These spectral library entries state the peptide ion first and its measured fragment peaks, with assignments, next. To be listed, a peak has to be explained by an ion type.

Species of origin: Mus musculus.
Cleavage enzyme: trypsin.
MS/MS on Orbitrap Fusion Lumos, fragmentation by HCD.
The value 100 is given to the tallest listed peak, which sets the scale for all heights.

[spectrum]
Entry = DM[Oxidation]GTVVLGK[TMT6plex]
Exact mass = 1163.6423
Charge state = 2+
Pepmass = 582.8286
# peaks
> mz = 199.071, height = 7, label = b2-64
> mz = 205.064, height = 4, label = M[Oxidation]G internal
> mz = 230.170, height = 15, label = whole tag
> mz = 256.093, height = 4, label = b3-64
> mz = 263.070, height = 28, label = b2
> mz = 302.081, height = 3, label = b3-18
> mz = 320.091, height = 11, label = b3
> mz = 376.276, height = 18, label = y1
> mz = 403.128, height = 40, label = b4-18
> mz = 421.139, height = 10, label = b4
> mz = 433.297, height = 97, label = y2
> mz = 456.209, height = 3, label = b5-64
> mz = 492.212, height = 3, label = a5
> mz = 502.197, height = 13, label = b5-18
> mz = 520.207, height = 3, label = b5
> mz = 546.381, height = 100, label = y3
> mz = 555.277, height = 4, label = b6-64
> mz = 645.449, height = 89, label = y4
> mz = 744.518, height = 37, label = y5
> mz = 845.565, height = 6, label = y6
> mz = 884.576, height = 3, label = y7-18
> mz = 902.586, height = 19, label = y7
Assignment confidence: 99%

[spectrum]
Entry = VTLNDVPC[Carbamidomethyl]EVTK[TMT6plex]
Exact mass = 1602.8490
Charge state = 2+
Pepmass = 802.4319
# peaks
> mz = 173.128, height = 3, label = a2
> mz = 183.113, height = 3, label = b2-18
> mz = 187.144, height = 4, label = TL-28 internal
> mz = 201.123, height = 4, label = b2
> mz = 215.139, height = 4, label = TL internal
> mz = 228.134, height = 3, label = LN internal
> mz = 230.077, height = 6, label = ND internal
> mz = 230.096, height = 2, label = PC[Carbamidomethyl]-28 internal
> mz = 230.170, height = 11, label = whole tag
> mz = 258.091, height = 5, label = PC[Carbamidomethyl] internal
> mz = 296.197, height = 4, label = b3-18
> mz = 329.146, height = 6, label = NDV internal
> mz = 343.161, height = 11, label = LND internal
> mz = 376.276, height = 15, label = y1
> mz = 387.134, height = 7, label = PC[Carbamidomethyl]E internal
> mz = 426.199, height = 2, label = NDVP internal
> mz = 444.209, height = 7, label = TLND internal
> mz = 477.324, height = 21, label = y2
> mz = 481.763, height = 3, label = y6^2+
> mz = 486.202, height = 3, label = VPC[Carbamidomethyl]E internal
> mz = 525.267, height = 3, label = b5-18
> mz = 526.251, height = 2, label = b5-17
> mz = 543.278, height = 5, label = b5
> mz = 576.392, height = 12, label = y3
> mz = 687.423, height = 2, label = y4-18
> mz = 705.435, height = 10, label = y4
> mz = 865.465, height = 10, label = y5
> mz = 944.507, height = 3, label = y6-18
> mz = 962.518, height = 100, label = y6
> mz = 1061.586, height = 5, label = y7
> mz = 1176.613, height = 3, label = y8
Assignment confidence: 99%

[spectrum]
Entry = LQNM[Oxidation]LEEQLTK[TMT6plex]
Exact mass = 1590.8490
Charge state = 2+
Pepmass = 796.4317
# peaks
> mz = 225.123, height = 12, label = b2-17
> mz = 230.170, height = 42, label = whole tag
> mz = 242.150, height = 45, label = b2
> mz = 243.109, height = 8, label = QN internal
> mz = 262.086, height = 48, label = NM[Oxidation] internal
> mz = 356.193, height = 28, label = b3
> mz = 375.169, height = 15, label = NM[Oxidation]L internal
> mz = 376.276, height = 85, label = y1
> mz = 477.324, height = 98, label = y2
> mz = 486.201, height = 6, label = b4-17
> mz = 503.228, height = 12, label = b4
> mz = 590.408, height = 74, label = y3
> mz = 700.455, height = 8, label = y4-18
> mz = 701.440, height = 25, label = y4-17
> mz = 718.466, height = 59, label = y4
> mz = 829.499, height = 26, label = y5-18
> mz = 847.509, height = 74, label = y5
> mz = 958.540, height = 25, label = y6-18
> mz = 959.525, height = 7, label = y6-17
> mz = 976.551, height = 100, label = y6
> mz = 1089.635, height = 56, label = y7
> mz = 1172.672, height = 15, label = y8-64
> mz = 1286.716, height = 25, label = y9-64
Assignment confidence: 99%

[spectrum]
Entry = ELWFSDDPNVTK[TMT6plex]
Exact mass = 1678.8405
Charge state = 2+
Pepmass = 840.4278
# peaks
> mz = 120.081, height = 7, label = immonium F
> mz = 159.092, height = 69, label = immonium W
> mz = 207.113, height = 2, label = FS-28 internal
> mz = 212.103, height = 7, label = PN internal
> mz = 215.139, height = 12, label = a2
> mz = 225.123, height = 3, label = b2-18
> mz = 230.170, height = 11, label = whole tag
> mz = 235.108, height = 3, label = FS internal
> mz = 243.134, height = 7, label = b2
> mz = 300.171, height = 2, label = LW internal
> mz = 306.160, height = 11, label = WF-28 internal
> mz = 311.172, height = 3, label = PNV internal
> mz = 318.093, height = 2, label = SDD internal
> mz = 334.155, height = 4, label = WF internal
> mz = 376.276, height = 21, label = y1
> mz = 411.203, height = 8, label = b3-18
> mz = 429.214, height = 7, label = b3
> mz = 465.162, height = 3, label = FSDD internal
> mz = 477.324, height = 42, label = y2
> mz = 576.392, height = 14, label = y3
> mz = 673.409, height = 3, label = y4-17
> mz = 690.435, height = 11, label = y4
> mz = 769.477, height = 3, label = y5-18
> mz = 770.462, height = 4, label = y5-17
> mz = 787.488, height = 100, label = y5
> mz = 902.514, height = 11, label = y6
> mz = 1017.541, height = 8, label = y7
> mz = 1086.563, height = 2, label = y8-18
> mz = 1104.573, height = 19, label = y8
> mz = 1251.642, height = 8, label = y9
Assignment confidence: 99%